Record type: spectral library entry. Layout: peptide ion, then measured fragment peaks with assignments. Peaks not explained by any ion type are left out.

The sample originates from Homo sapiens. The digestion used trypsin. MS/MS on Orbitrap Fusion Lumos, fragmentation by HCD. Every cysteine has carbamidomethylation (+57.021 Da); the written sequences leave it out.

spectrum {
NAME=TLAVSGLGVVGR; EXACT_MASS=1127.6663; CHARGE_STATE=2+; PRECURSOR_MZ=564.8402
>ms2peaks
175.119=17 (y1)
187.144=50 (a2)
215.139=40 (b2)
286.176=36 (b3)
331.209=4 (y3)
385.245=4 (b4)
472.281=5 (b5)
487.298=20 (y5)
555.836=6 (parent-H2O++)
600.384=5 (y6)
657.404=32 (y7)
744.436=93 (y8)
843.504=47 (y9)
914.541=100 (y10)
}
Reliability: 99%